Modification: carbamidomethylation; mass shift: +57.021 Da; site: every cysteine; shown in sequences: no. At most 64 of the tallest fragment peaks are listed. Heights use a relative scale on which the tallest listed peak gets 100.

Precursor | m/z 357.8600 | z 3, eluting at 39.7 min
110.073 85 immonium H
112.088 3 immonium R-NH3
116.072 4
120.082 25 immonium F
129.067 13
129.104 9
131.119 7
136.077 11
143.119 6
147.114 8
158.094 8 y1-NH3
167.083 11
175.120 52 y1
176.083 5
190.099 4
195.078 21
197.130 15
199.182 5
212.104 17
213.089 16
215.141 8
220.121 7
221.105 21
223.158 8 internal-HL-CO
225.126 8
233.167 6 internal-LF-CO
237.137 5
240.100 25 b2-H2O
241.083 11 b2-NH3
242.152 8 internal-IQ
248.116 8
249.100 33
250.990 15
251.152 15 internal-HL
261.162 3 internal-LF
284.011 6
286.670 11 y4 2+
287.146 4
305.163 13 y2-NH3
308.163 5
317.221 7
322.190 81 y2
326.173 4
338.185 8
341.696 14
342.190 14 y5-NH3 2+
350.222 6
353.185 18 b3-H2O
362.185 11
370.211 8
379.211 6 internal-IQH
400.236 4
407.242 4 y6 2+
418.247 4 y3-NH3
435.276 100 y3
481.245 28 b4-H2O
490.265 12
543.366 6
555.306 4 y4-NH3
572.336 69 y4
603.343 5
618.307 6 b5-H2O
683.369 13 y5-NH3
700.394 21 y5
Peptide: QEIQHLFR selected as M+1 (0.90)
Mods: none; Chemical formula: C48H75N15O13; Intensity explained: 64%; Bond coverage: 6 of 7; Protein: Dolichyl-diphosphooligosaccharide--protein glycosyltransferase subunit 2 (RPN2, P04844); Taxon: Homo sapiens; Precursor neutral mass: 1070.558 Da (M+1 peak)

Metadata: The sample was taken from Homo sapiens. Proteins were cut into peptides with trypsin. MS2 fragmentation method: HCD.